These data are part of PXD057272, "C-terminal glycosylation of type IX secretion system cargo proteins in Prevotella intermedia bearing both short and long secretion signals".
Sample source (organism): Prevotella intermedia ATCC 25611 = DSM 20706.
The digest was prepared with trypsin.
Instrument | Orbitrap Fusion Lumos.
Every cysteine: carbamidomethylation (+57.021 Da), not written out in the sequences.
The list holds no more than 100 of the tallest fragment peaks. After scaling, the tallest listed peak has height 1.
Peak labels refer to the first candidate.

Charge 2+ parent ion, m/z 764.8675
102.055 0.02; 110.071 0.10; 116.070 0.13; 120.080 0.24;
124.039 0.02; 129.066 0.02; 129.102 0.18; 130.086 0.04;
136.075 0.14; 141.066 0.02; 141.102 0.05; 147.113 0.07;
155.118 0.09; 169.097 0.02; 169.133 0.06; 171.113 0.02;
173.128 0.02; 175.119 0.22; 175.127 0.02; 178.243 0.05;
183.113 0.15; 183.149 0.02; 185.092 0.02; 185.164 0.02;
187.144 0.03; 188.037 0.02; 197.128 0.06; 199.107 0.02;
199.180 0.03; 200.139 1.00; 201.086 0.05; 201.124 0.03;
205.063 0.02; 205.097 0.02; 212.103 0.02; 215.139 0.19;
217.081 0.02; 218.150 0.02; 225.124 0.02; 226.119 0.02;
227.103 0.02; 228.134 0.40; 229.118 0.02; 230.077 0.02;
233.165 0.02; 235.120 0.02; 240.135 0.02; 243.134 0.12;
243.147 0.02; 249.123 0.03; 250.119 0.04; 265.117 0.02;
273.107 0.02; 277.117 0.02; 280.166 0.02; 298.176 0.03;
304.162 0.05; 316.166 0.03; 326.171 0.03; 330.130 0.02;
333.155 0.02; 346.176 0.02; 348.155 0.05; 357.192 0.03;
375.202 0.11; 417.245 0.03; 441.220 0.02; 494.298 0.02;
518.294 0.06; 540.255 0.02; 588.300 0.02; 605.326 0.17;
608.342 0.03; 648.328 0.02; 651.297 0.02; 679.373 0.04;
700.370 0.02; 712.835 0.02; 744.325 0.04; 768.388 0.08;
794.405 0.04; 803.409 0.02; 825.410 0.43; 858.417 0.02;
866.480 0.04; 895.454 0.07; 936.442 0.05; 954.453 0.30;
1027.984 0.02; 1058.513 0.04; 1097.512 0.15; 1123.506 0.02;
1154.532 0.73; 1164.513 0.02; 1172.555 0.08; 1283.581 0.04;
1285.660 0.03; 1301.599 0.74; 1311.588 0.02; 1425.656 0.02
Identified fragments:
- 102.055: imm. E
- 120.080: imm. F
- 136.075: imm. Y
- 175.119: y1
- 187.144: int TI-CO
- 197.128: int TI-H2O
- 200.139: a2
- 201.086: int GE[+14.0157]
- 205.097: int FG
- 215.139: int TI
- 225.124: int IE-H2O
- 228.134: b2
- 243.134: int IE
- 273.107: int E[+14.0157]E
- 304.162: y2
- 330.130: int GE[+14.0157]E
- 348.155: int FGE[+14.0157]
- 357.192: b3-H2O
- 375.202: b3
- 417.245: y3
- 518.294: y4
- 540.255: y9-H2O^2
- 588.300: y5-NH3
- 605.326: y5
- 744.325: b7-NH3
- 768.388: y6
- 825.410: y7
- 936.442: y8-H2O
- 954.453: y8
- 1097.512: y9
- 1154.532: y10
- 1283.581: y11-H2O
- 1301.599: y11
Best candidate: NIFGE[+14.0157]EGYSTIER [90%]
Formula: C67H101N17O24; Error: -0.1 ppm; Matched intensity: 70%; Cleavages seen: 11 of 12; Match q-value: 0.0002; Observed mass: 1527.720 Da; Order taken from the database: N1-I2